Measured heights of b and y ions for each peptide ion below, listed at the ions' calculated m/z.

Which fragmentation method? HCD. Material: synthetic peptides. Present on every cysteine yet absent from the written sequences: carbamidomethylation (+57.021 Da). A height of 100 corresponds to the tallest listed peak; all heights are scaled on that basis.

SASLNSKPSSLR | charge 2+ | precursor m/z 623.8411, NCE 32
159.0764 [13] "b2"
175.1190 [9] "y1"
246.1084 [28] "b3"
288.2030 [1] "y2"
344.2110 [1] "y6++"
359.1925 [4] "b4"
375.2350 [2] "y3"
387.7271 [2] "y7++"
444.7485 [15] "y8++"
462.2671 [3] "y4"
473.2354 [4] "b5"
501.2906 [16] "y9++"
536.7853 [2] "b11++"
544.8066 [38] "y10++"
559.3198 [100] "y5"
580.3251 [7] "y11++"
687.4148 [19] "y6"
774.4468 [36] "y7"
785.4152 [1] "b8"
872.4472 [5] "b9"
888.4897 [47] "y8"
1001.5738 [7] "y9"
1072.5634 [2] "b11"
1088.6058 [9] "y10"

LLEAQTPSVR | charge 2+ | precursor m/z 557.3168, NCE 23
175.1190 [4] "y1"
227.1754 [63] "b2"
344.1928 [2] "y6++"
356.2180 [23] "b3"
361.2194 [1] "y3"
379.7114 [1] "y7++"
427.2551 [14] "b4"
444.2327 [17] "y8++"
458.2722 [41] "y4"
500.7747 [16] "y9++"
555.3137 [11] "b5"
559.3198 [39] "y5"
656.3614 [12] "b6"
687.3784 [36] "y6"
758.4155 [49] "y7"
840.4462 [1] "b8"
887.4581 [100] "y8"
939.5146 [1] "b9"
1000.5422 [4] "y9"

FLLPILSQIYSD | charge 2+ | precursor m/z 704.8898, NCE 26
134.0448 [1] "y1"
221.0768 [12] "y2"
261.1598 [100] "b2"
374.2438 [57] "b3"
384.1401 [4] "y3"
471.2966 [2] "b4"
584.3807 [4] "b5"
697.4647 [3] "b6"
712.3148 [1] "y6"
912.5553 [4] "b8"
1025.6394 [6] "b9"
1035.5356 [4] "y9"

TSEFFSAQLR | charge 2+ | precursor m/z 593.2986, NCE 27
175.1190 [7] "y1"
189.0870 [27] "b2"
287.6690 [1] "y5++"
288.2030 [8] "y2"
318.1296 [27] "b3"
361.2032 [5] "y6++"
416.2616 [10] "y3"
434.7374 [4] "y7++"
465.1980 [13] "b4"
487.2987 [22] "y4"
499.2587 [2] "y8++"
542.7747 [1] "y9++"
574.3307 [80] "y5"
612.2664 [3] "b5"
699.2985 [1] "b6"
721.3992 [100] "y6"
868.4676 [81] "y7"
997.5101 [43] "y8"
1084.5422 [6] "y9"

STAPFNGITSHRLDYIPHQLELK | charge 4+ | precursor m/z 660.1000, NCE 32
147.1128 [31] "y1"
189.0870 [36] "b2"
260.1969 [46] "y2"
357.1768 [5] "b4"
384.2242 [6] "y6++"
389.2395 [7] "y3"
432.7505 [48] "y7++"
502.3235 [16] "y4"
570.8242 [10] "y9++"
617.3355 [11] "y15+++"
630.3821 [15] "y5"
655.0302 [7] "y16+++"
674.0374 [18] "y17+++"
712.0516 [49] "y18+++"
761.0745 [47] "y19+++"
762.9303 [17] "y12++"
767.4410 [12] "y6"
793.4254 [100] "y20+++"
817.1044 [19] "y21+++"
831.4597 [8] "y13++"
864.4938 [92] "y7"
874.9758 [20] "y14++"
925.4996 [64] "y15++"
982.0416 [8] "y16++"
1010.5524 [33] "y17++"
1067.5739 [41] "y18++"
1140.6411 [6] "y9"
1141.1080 [20] "y19++"

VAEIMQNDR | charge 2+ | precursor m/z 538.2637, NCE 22
171.1128 [83] "b2"
175.1190 [61] "y1"
290.1459 [7] "y2"
300.1554 [83] "b3"
332.1476 [8] "y5++"
388.6896 [7] "y6++"
404.1888 [28] "y3"
413.2395 [36] "b4"
532.2474 [61] "y4"
663.2879 [100] "y5"
776.3719 [51] "y6"
905.4146 [52] "y7"

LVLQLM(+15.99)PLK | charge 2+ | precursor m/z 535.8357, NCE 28
147.1128 [6] "y1"
213.1598 [52] "b2"
260.1969 [1] "y2"
326.2438 [5] "b3"
357.2496 [20] "y3"
373.2175 [2] "y6++"
429.7595 [21] "y7++"
454.3024 [2] "b4"
504.2850 [10] "y4"
567.3865 [2] "b5"
617.3691 [30] "y5"
714.4219 [3] "b6"
745.4277 [30] "y6"
858.5117 [100] "y7"
957.5801 [9] "y8"

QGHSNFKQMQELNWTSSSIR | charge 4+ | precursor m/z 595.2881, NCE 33
175.1190 [16] "y1"
186.0873 [2] "b2"
288.2030 [5] "y2"
323.1462 [2] "b3"
375.2350 [9] "y3"
462.2671 [27] "y4"
529.7454 [6] "b9++"
532.2802 [2] "y9++"
549.2991 [100] "y5"
593.7747 [2] "b10++"
650.3468 [52] "y6"
658.2960 [9] "b11++"
671.2896 [11] "b6"
714.8381 [5] "b12++"
771.8596 [6] "b13++"
799.3846 [2] "b7"
836.4261 [14] "y7"
950.4690 [8] "y8"

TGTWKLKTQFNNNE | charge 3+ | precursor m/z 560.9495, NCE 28
148.0604 [96] "y1"
159.0764 [44] "b2"
260.1241 [17] "b3"
262.1034 [12] "y2"
446.2034 [7] "b4"
458.7662 [4] "b8++"
522.7955 [10] "b9++"
574.2984 [15] "b5"
596.3297 [26] "b10++"
653.3511 [45] "b11++"
687.3824 [18] "b6"
710.3726 [100] "b12++"
711.3622 [19] "y11++"
767.3940 [53] "b13++"
1044.5836 [5] "b9"